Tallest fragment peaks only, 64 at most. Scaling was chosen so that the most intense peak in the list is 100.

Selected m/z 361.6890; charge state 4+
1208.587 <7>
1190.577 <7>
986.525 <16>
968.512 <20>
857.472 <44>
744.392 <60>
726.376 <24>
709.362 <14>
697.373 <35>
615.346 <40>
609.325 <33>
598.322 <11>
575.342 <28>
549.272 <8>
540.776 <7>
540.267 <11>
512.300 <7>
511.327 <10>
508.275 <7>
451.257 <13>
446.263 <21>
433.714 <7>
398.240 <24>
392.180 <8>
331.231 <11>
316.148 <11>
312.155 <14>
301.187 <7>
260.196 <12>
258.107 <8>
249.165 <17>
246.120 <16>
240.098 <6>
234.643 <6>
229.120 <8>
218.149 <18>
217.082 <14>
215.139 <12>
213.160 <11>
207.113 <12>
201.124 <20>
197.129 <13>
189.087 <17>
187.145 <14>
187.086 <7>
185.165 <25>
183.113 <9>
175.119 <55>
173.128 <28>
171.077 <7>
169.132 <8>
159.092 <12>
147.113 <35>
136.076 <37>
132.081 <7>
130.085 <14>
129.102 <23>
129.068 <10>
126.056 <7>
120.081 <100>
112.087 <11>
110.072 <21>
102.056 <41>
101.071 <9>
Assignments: 175.119 [y1 +R], 234.643 [y3(2+) +HR], 615.346 [y4 +F], 744.392 [y5 +E], 857.472 [y6 +L], 986.525 [y7 +E], 201.124 [b2 +LS], 451.257 [y3-NH3], 598.322 [y4-NH3], 726.376 [y5-H2O], 968.512 [y7-H2O], 549.272 [y8-NH3(2+)], 183.113 [b2-H2O], 312.155 [b3-H2O], 173.128 [a2], 189.087 [internal SE-CO], 217.082 [internal SE], 240.098 [internal EQ-H2O], 258.107 [internal EQ], 101.071 [immonium Q], 102.056 [immonium E], 110.072 [immonium H], 112.087 [immonium R-NH3], 120.081 [immonium F]
Top hit: LSEQELEFHRR
Match probability: 99%
Not ruled out: n/a
Formula: C62H98N20O20 | Calculated monoisotopic mass: 1442.7266 Da | Backbone bonds with an ion: 7 of 10 | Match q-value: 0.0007 | Protein match: MICOS complex subunit Mic60 (Immt, Q3KR86) | Species: Rattus norvegicus | Precursor neutral mass: 1442.727 Da | Residues whose order the peaks leave open: L1-S2, E3-Q4, H9-R10

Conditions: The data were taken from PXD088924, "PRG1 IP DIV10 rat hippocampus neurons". The specimen is from Rattus norvegicus. Sample details: material: primary hippocampal neurons, immunoprecipitate; time: 10 days in vitro. The sample was digested using trypsin. Data were collected on Q Exactive HF-X. Charge deconvolution was applied to those fragments whose charge was readable.